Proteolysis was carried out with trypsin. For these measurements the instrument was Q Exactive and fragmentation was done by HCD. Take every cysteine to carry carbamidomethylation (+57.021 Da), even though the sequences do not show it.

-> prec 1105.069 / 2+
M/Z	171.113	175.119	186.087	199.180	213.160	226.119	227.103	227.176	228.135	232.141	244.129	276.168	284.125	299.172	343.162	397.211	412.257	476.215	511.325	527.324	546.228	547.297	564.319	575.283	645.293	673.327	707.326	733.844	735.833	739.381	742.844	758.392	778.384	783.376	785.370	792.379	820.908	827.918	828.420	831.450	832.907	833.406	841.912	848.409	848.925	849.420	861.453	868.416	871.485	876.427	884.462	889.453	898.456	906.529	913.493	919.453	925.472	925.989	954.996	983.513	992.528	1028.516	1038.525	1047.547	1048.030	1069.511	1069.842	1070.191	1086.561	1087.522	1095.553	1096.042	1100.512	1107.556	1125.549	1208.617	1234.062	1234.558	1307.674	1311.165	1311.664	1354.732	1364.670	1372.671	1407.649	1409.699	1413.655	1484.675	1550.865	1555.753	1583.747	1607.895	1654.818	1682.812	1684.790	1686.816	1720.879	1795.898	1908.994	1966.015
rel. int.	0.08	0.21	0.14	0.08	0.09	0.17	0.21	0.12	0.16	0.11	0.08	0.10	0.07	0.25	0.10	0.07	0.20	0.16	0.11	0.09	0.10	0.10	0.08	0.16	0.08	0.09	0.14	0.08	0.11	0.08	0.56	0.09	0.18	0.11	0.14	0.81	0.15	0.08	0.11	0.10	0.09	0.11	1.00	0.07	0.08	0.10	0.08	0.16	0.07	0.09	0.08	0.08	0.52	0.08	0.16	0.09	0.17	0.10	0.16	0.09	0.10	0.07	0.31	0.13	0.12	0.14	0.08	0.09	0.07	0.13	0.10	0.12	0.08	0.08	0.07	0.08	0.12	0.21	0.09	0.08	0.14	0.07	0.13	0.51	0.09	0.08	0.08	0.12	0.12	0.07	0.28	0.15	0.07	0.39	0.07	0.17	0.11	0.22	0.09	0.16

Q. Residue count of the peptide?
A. 21 amino acid residues.

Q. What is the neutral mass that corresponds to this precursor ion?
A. Result 2208.123 Da; calc: (m/z − 1.00728) × 2.

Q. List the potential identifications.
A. LGPEGREEGISCQAVVLLGQP (confidence 99%)

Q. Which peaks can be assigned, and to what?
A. [(171.11, "b(2)"), (186.09, "int GQ"), (199.18, "int LL-CO"), (213.16, "int VL"), (226.12, "y(2)-H2O"), (227.10, "y(2)-NH3"), (227.18, "int LL"), (244.13, "y(2)"), (284.13, "y(3)-NH3"), (299.17, "int QAV"), (397.21, "b(4)"), (412.26, "int LLGQ"), (527.32, "y(5)"), (707.33, "b(13)++"), (733.84, "b(14)-H2O++"), (739.38, "b(7)"), (742.84, "b(14)++"), (783.38, "b(15)-H2O++"), (792.38, "b(15)++"), (832.91, "b(16)-H2O++"), (833.41, "b(16)-NH3++"), (841.91, "b(16)++"), (868.42, "b(8)"), (889.45, "b(17)-H2O++"), (898.46, "b(17)++"), (955.00, "b(18)++"), (983.51, "b(19)++"), (1038.53, "b(10)"), (1047.55, "b(20)++"), (1107.56, "b(11)-H2O"), (1125.55, "b(11)"), (1413.66, "b(13)"), (1484.68, "b(14)"), (1555.75, "a(15)"), (1583.75, "b(15)"), (1654.82, "a(16)"), (1682.81, "b(16)"), (1795.90, "b(17)"), (1908.99, "b(18)"), (1966.02, "b(19)")]

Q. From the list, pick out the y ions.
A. y2 and y5.

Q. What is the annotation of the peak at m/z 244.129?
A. For m/z 244.129, the assignment is y(2): the last 2 residues (QP), charge 1+.